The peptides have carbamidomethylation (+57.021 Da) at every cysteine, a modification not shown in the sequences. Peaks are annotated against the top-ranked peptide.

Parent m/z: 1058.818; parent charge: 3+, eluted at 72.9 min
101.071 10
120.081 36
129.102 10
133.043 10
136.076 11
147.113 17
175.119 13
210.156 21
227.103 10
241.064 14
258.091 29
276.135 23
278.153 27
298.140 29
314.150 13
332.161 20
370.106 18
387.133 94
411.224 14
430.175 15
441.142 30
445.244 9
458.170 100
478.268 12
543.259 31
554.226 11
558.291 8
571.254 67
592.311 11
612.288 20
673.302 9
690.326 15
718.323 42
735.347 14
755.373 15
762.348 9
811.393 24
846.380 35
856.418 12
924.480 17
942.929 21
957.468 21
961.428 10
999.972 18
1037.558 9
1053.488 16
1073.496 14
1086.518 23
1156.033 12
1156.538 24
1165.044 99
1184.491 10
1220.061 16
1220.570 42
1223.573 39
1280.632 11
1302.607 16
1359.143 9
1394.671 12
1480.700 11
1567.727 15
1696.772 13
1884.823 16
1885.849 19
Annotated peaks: 147.113: y1 +K; 278.153: y2 +M; 478.268: y4 +SI; 592.311: y5 +N; 755.373: y6 +Y; 856.418: y7 +T; 957.468: y8 +T; 1086.518: y9 +E; 1223.573: y10 +H; 612.288: y10++; 1480.700: y13 +SGL; 1567.727: y14 +S; 1696.772: y15 +E; 1884.823: y17 +GM; 942.929: y17++; 1165.044: y21++; 1302.607: y23++ +M[Oxidation]Q; 1359.143: y24++ +L; 1394.671: y25++ +A; 258.091: b2 +CP; 387.133: b3 +E; 458.170: b4 +A; 571.254: b5 +L; 129.102: y1-H2O; 1156.033: y21-H2O++; 1156.538: y21-NH3++; 1220.061: y22-H2O++; 1220.570: y22-NH3++; 133.043: a1; 430.175: a4; 543.259: a5; 227.103: internal-PE; 298.140: internal-PEA; 332.161: internal-ALM[Oxidation]; 411.224: internal-PEAL; 445.244: internal-PSFL; 101.071: Q immonium; 120.081: F immonium; 136.076: Y immonium
Peptide: CPEALM[Oxidation]QPSFLGMESSGLHETTYNSIMK
How sure: 0.60
Next best: CPEAM[Oxidation]LQPSFLGMESSGLHETTYNSIMK - 0.15; another sequence or form - 0.25

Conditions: Digested with trypsin. Analysis was carried out on Q Exactive HF.